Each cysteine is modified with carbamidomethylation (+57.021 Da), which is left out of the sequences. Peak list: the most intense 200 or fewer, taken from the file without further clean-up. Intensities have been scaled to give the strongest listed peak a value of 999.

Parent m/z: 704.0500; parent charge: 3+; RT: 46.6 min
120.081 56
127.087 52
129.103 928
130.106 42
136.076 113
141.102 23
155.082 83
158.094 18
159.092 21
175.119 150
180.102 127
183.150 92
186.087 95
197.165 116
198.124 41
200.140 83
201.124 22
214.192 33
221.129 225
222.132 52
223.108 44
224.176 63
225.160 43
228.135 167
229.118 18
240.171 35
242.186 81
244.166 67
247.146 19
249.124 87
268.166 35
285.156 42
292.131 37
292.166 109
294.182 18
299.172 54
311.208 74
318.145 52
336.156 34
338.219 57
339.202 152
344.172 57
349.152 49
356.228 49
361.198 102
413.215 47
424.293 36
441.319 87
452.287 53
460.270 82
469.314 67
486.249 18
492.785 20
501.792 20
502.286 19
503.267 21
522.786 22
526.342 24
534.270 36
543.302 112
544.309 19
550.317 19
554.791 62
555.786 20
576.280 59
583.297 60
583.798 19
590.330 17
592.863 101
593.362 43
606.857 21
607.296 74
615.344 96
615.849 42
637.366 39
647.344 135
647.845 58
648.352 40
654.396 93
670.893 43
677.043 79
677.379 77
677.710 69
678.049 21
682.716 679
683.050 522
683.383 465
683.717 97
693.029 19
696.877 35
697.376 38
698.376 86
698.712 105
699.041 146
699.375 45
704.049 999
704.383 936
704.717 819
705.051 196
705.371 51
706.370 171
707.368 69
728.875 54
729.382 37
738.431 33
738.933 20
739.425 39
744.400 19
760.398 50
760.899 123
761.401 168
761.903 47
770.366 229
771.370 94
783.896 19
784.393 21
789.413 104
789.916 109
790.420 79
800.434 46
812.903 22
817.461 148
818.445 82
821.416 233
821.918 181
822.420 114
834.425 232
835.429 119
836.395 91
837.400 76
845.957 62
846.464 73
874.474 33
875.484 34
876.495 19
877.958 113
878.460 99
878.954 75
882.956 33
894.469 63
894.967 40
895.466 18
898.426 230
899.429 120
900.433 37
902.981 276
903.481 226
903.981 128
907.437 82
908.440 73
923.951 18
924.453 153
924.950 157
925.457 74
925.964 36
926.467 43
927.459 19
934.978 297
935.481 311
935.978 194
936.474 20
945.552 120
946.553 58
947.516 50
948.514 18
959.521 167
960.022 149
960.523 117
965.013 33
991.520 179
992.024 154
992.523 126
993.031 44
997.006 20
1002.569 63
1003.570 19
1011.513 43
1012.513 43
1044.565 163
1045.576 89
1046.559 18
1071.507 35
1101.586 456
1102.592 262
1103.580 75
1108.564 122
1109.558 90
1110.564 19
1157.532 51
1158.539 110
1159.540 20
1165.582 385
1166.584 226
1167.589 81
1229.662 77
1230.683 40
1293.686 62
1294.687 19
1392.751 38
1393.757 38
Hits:
1) KLNLGQYKGPIQYM(+15.99)VWR, high
Modifications: oxidation on M14
Chemical formula: C98H152N26O24S
Monoisotopic mass: 2109.1194 Da
Explained intensity: 73%
Bonds covered: 16 of 16
Protein match: E3 ubiquitin-protein ligase TRIM69 (TRIM69, Q86WT6)
Location: 296-312
Species: Homo sapiens
Assigned peaks: 136.076 is Y immonium | 158.094 is y1-NH3 | 159.092 is W immonium | 175.119 is y1 | 214.192 is a2 | 224.176 is b2-H2O | 225.160 is b2-NH3 | 242.186 is b2 | 268.166 is internal GPI | 285.156 is internal NLG | 299.172 is internal LGQ | 338.219 is b3-H2O | 339.202 is b3-NH3 | 344.172 is y2-NH3 | 349.152 is internal GQY | 356.228 is b3 | 361.198 is y2 | 413.215 is internal NLGQ | 441.319 is a4 | 452.287 is b4-NH3 | 460.270 is y3 | 469.314 is b4 | 492.785 is b9-H2O(2+) | 501.792 is b9(2+) | 522.786 is y8-CH4SO(2+) | 526.342 is b5 | 543.302 is y4-CH4SO | 544.309 is y4-CH4SO iso1 | 550.317 is b10(2+) | 554.791 is y8(2+) | 583.297 is y9(2+) | 583.798 is y9(2+) iso1 | 606.857 is b11(2+) | 607.296 is y4 | 615.344 is y10-CH4SO(2+) | 615.849 is y10-CH4SO(2+) iso1 | 637.366 is b6-NH3 | 647.344 is y10(2+) | 647.845 is y10(2+) iso1 | 648.352 is y10(2+) iso2 | 654.396 is b6 | 670.893 is b12(2+) | 682.716 is prec-CH4SO(3+) | 683.050 is prec-CH4SO(3+) iso1 | 683.383 is prec-CH4SO(3+) iso2 | 683.717 is prec-CH4SO(3+) iso3 | 696.877 is y11-CH4SO(2+) | 697.376 is y11-CH4SO(2+) iso1 | 698.376 is prec-NH3(3+) | 698.712 is prec-NH3(3+) iso1 | 699.041 is prec-NH3(3+) iso2 | 699.375 is prec-NH3(3+) iso3 | 704.049 is prec(3+) | 704.383 is prec(3+) iso1 | 704.717 is prec(3+) iso2 | 705.051 is prec(3+) iso3 | 706.370 is y5-CH4SO | 707.368 is y5-CH4SO iso1 | 728.875 is y11(2+) | 729.382 is y11(2+) iso1 | 770.366 is y5 | 771.370 is y5 iso1 | 784.393 is y12-NH3(2+) | 789.413 is y13-CH4SO(2+) | 789.916 is y13-CH4SO(2+) iso1 | 790.420 is y13-CH4SO(2+) iso2 | 800.434 is b7-NH3 | 812.903 is y13-NH3(2+) | 817.461 is b7 | 821.416 is y13(2+) | 821.918 is y13(2+) iso1 | 822.420 is y13(2+) iso2 | 834.425 is y6-CH4SO | 835.429 is y6-CH4SO iso1 | 845.957 is y14-CH4SO(2+) | 846.464 is y14-CH4SO(2+) iso1 | 875.484 is b15(2+) | 877.958 is y14(2+) | 878.460 is y14(2+) iso1 | 878.954 is y14(2+) iso2 | 898.426 is y6 | 899.429 is y6 iso1 | 900.433 is y6 iso2 | 902.981 is y15-CH4SO(2+) | 903.481 is y15-CH4SO(2+) iso1 | 903.981 is y15-CH4SO(2+) iso2 | 934.978 is y15(2+) | 935.481 is y15(2+) iso1 | 935.978 is y15(2+) iso2 | 936.474 is y15(2+) iso3 | 945.552 is b8 | 946.553 is b8 iso1 | 947.516 is y7-CH4SO | 948.514 is y7-CH4SO iso1 | 959.521 is b16-H2O(2+) | 960.022 is b16-H2O(2+) iso1 | 960.523 is b16-H2O(2+) iso2 | 991.520 is y16(2+) | 992.024 is y16(2+) iso1 | 992.523 is y16(2+) iso2 | 993.031 is y16(2+) iso3 | 1002.569 is b9 | 1003.570 is b9 iso1 | 1011.513 is y7 | 1012.513 is y7 iso1 | 1044.565 is y8-CH4SO | 1045.576 is y8-CH4SO iso1 | 1101.586 is y9-CH4SO | 1102.592 is y9-CH4SO iso1 | 1108.564 is y8 | 1109.558 is y8 iso1 | 1110.564 is y8 iso2 | 1165.582 is y9 | 1166.584 is y9 iso1 | 1167.589 is y9 iso2 | 1293.686 is y10 | 1294.687 is y10 iso1 | 1392.751 is y11-CH4SO | 1393.757 is y11-CH4SO iso1

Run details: The material is from Homo sapiens. The sample was digested using trypsin. For these spectra the fragmentation method was HCD.